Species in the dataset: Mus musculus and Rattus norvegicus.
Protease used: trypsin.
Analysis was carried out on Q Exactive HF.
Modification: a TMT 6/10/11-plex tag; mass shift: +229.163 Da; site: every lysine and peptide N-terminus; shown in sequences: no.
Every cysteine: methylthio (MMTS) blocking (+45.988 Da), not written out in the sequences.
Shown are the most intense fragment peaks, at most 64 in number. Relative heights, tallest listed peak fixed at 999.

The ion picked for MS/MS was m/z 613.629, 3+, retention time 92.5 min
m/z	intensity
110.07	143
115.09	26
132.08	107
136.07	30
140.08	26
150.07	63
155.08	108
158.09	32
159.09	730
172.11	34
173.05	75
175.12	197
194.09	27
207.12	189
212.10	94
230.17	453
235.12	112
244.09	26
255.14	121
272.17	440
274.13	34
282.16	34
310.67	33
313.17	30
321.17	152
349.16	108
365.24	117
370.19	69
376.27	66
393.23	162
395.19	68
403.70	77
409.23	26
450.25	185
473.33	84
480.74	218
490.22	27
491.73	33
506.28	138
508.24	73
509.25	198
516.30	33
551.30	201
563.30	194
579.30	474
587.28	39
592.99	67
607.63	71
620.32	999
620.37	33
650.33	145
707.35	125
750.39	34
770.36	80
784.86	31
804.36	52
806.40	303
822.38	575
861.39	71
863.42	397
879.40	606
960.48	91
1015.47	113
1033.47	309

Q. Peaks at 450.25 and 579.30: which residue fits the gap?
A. The separation is 129.05, consistent with glutamate (E) at residue mass 129.04.

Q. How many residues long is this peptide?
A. Its length is 16 residues.

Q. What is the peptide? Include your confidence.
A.
#1 YGEAGDGPGWGGPHPR [near certain, 99%]

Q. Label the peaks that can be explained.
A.
mz,ion
620.32,y6
159.09,imm. W
879.40,b7
822.38,b6
579.30,b3
230.17,whole tag
272.17,y2
863.42,y8
1033.47,b9
806.40,y7
480.74,y9²⁺
551.30,a3
509.25,y10²⁺
175.12,y1
563.30,y5
207.12,internal PH-CO
450.25,b2
393.23,b1
650.33,b4
110.07,imm. H
506.28,y4
707.35,b5
255.14,y2-NH3
365.24,a1
1015.47,b9-H2O
235.12,internal PH
155.08,internal GP
349.16,internal GGPH
212.10,internal GPG
960.48,y9
403.70,y7²⁺
173.05,internal GD
861.39,b7-H2O
607.63,parent-H2O³⁺
395.19,y7-NH3²⁺
804.36,b6-H2O
282.16,y5²⁺
310.67,y6²⁺
158.09,y1-NH3
136.07,imm. Y
409.23,y3
244.09,internal AGD